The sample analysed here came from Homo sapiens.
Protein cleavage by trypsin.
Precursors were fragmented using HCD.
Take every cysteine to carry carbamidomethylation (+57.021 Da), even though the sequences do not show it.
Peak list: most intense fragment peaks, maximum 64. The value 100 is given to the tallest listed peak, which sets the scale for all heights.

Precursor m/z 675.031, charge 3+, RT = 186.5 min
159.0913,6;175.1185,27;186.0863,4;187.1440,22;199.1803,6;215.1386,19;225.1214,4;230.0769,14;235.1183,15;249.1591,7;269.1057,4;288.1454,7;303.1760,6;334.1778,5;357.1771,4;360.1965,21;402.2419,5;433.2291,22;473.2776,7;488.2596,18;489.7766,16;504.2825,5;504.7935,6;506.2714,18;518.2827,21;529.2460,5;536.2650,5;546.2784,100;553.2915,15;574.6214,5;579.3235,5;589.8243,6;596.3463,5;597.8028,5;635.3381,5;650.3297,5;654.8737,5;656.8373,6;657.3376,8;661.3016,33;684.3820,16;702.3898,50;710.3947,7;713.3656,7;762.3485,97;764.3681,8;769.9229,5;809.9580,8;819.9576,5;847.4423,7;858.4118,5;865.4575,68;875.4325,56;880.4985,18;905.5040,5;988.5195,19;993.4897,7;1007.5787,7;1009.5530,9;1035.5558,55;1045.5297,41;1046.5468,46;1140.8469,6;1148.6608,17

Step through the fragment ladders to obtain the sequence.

At charge 3+, a precursor m/z of 675.031 gives a neutral mass of 2022.071 Da.

Here is the y series, read from the C-terminus and starting from water plus a proton (19.018):
y1 175.1185: +156.1007 = R
y2 303.1760: +128.0575 = Q
y3 360.1965: +57.0205 = G
y4 546.2784: +186.0819 = W
y5 661.3016: +115.0232 = D
y6 762.3485: +101.0469 = T
y7 875.4325: +113.0840 = L/I
y8 988.5195: +113.0870 = L/I
y9 1045.5297: +57.0102 = G
From: last y ion; to: whole peptide (MH+); difference: 977.55 = a stretch that the mass alone does not identify

b series, N-terminal residue first, counted from a proton (1.007):
b2 235.1183: +234.1110 = maybe A + Y, or F + S, or H + P; order not shown
b 506.2714: +271.1531 = a stretch that the mass alone does not identify
b 702.3898: +196.1184 = maybe P + V; order not shown
b 865.4575: +163.0677 = Y
b 1035.5558: +170.0983 = maybe A + V, or G + L/I; order not shown

The complement of y 1045.5297 lies 113.10 from b 865.4575: L/I

From these steps alone: <234.1110><271.1531><196.1184>YLGLLTDWGQR. Leu and Ile weigh the same, so both are written L.

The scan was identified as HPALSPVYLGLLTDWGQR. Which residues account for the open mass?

- HP: calculated 234.112, observed 234.1110
- ALS: calculated 271.153, observed 271.1531
- PV: calculated 196.121, observed 196.1184
Peptide mass: 2022.069 Da (calculated).

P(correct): 99%
Assigned peaks: 175.1185 y1, 303.1760 y2, 360.1965 y3, 546.2784 y4, 661.3016 y5, 762.3485 y6, 875.4325 y7, 988.5195 y8, 1045.5297 y9, 235.1183 b2, 506.2714 b5, 702.3898 b7, 865.4575 b8, 433.2291 b8++, 489.7766 b9++, 1035.5558 b10, 518.2827 b10++, 529.2460 y4-NH3, 858.4118 y7-NH3, 288.1454 b3-H2O, 488.2596 b5-H2O, 684.3820 b7-H2O, 847.4423 b8-H2O, 186.0863 int. GQ, 187.1440 int. LT-CO, 215.1386 int. LT, 159.0913 W immonium